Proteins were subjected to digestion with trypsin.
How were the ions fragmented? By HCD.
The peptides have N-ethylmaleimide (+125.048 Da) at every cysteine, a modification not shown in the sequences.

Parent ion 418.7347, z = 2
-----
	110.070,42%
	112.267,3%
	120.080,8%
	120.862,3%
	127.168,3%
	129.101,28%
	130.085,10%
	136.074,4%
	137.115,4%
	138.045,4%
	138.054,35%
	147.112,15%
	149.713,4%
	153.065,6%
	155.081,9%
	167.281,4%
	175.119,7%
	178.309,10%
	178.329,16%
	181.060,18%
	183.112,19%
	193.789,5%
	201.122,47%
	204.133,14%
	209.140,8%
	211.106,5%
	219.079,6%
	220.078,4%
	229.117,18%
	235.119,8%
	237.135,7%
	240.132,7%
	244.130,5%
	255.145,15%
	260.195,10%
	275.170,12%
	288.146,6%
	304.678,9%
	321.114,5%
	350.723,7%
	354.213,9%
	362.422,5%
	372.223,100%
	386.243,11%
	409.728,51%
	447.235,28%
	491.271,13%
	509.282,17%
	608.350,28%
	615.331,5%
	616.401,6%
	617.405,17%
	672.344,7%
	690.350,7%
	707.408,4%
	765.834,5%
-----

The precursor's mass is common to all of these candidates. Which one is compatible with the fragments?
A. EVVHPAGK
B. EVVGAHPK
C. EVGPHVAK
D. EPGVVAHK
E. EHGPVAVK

Answer: A
Matched b and y ions stand at 12 for A, 9 for B, 7 for C, 4 for D and 4 for E.

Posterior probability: 99%
Annotated peaks: y1 = 147.112; y2 = 204.133; y3 = 275.170; y4 = 372.223; y5 = 509.282; y5²⁺ = 255.145; y6 = 608.350; y6²⁺ = 304.678; y7 = 707.408; y7²⁺ = 354.213; b2 = 229.117; b7 = 690.350; y1-H2O = 129.101; y1-NH3 = 130.085; b2-H2O = 211.106; b4-H2O = 447.235; b6-H2O = 615.331; b7-H2O = 672.344; a2 = 201.122; precursor-H2O²⁺ = 409.728; VH-CO internal = 209.140; HP internal = 235.119; VH internal = 237.135; immonium H = 110.070